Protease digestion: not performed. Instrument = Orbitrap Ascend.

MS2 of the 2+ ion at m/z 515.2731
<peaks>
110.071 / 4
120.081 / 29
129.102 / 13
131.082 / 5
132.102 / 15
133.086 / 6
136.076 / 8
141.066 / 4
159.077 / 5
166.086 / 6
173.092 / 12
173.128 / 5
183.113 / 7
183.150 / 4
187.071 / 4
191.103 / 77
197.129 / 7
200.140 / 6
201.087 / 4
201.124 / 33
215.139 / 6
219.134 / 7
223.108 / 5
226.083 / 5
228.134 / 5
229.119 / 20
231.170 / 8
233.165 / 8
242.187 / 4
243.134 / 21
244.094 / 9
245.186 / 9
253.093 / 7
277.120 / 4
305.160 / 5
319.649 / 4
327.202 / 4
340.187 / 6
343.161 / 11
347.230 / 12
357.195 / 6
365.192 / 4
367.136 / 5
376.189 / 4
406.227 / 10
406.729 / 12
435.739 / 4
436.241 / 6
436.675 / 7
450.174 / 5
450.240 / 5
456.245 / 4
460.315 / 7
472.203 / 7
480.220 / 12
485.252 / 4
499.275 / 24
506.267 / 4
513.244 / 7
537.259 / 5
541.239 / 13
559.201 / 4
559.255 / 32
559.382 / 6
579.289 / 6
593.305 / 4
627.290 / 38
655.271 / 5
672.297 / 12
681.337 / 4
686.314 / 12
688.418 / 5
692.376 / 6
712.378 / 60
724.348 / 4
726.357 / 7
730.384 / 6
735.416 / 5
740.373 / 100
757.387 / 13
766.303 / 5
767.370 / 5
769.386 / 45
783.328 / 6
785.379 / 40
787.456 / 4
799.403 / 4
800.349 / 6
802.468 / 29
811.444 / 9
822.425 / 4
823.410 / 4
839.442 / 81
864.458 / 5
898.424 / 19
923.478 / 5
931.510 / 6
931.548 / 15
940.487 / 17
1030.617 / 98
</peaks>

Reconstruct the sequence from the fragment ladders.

For precursor m/z 515.2731 and charge 2+: neutral mass 1028.532 Da.

b ions in order from the N-terminus, measured from a proton (1.007):
b? 376.189: +375.182 = an unresolved gap
b? 513.244: +137.055 = H
b? 627.290: +114.046 = N
b? 740.373: +113.083 = L/I
b? 839.442: +99.069 = V
b? 940.487: +101.045 = T
Spacing between the final b ion and MH+ minus water: 71.04 = A

These steps get as far as [gap 375.182]HNLVTA, leaving the gaps open. Read L as L or I.

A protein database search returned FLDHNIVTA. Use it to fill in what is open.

375.182 = FLD (calculated 375.179)
Its calculated mass is 1028.529 Da, and the precursor gives 1028.532.

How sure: near certain
Explained peaks: 191.103 [y2], 769.386 [y7], 376.189 [b3], 513.244 [b4], 627.290 [b5], 740.373 [b6], 839.442 [b7], 940.487 [b8], 173.092 [y2-H2O], 864.458 [y8-H2O], 233.165 [a2], 485.252 [a4], 712.378 [a6], 811.444 [a7], 506.267 [precursor-H2O++], 327.202 [int(NIV)], 365.192 [int(HNI)], 367.136 [int(DHN)], 480.220 [int(LDHN)], 110.071 [imm. H], 120.081 [imm. F]